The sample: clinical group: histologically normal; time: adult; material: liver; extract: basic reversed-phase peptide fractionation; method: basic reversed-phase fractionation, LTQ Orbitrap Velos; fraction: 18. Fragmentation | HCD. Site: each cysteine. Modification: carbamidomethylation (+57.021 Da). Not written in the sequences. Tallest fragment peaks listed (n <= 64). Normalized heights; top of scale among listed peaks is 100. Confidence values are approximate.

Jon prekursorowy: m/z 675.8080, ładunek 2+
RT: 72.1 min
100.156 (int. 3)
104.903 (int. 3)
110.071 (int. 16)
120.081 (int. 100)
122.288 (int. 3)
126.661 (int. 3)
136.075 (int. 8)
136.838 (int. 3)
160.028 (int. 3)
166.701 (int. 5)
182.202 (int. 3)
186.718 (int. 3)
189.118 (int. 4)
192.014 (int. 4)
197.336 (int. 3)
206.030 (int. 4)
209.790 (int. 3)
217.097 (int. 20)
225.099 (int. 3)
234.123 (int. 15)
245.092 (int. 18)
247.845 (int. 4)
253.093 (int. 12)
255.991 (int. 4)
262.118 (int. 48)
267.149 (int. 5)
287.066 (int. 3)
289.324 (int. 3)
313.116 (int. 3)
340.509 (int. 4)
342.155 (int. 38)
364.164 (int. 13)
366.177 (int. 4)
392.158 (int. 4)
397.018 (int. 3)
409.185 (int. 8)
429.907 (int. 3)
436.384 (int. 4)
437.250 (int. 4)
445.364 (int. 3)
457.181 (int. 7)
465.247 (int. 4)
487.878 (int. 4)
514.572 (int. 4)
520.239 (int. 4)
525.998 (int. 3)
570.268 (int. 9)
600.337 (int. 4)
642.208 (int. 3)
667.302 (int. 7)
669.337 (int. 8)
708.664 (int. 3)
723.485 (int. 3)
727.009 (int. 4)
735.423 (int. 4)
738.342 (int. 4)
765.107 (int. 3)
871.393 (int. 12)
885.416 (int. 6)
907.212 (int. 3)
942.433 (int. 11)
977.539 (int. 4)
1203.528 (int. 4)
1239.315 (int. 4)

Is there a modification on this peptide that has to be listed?
Nope.

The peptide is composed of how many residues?
11 residues in total.

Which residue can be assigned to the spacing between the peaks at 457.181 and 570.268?
The gap is 113.087, which matches leucine or isoleucine (L/I), residue mass 113.084.

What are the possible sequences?
FNFASDVLDHW [99%]

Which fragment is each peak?
110.071 is immonium H, 120.081 is immonium F, 225.099 is int. DH-28, 234.123 is a2, 245.092 is b2-17, 253.093 is int. DH, 262.118 is b2, 342.155 is y2, 366.177 is int. LDH, 392.158 is b3-17, 409.185 is b3, 457.181 is y3, 465.247 is int. VLDH, 570.268 is y4, 667.302 is p-17^2, 669.337 is y5, 871.393 is y7, 942.433 is y8, 1203.528 is y10

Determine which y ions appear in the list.
y2, y3, y4, y5, y7, y8 and y10.

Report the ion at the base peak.
The peak at m/z 120.081 comes from immonium F, that is, the immonium ion of phenylalanine.

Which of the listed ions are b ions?
b2 and b3.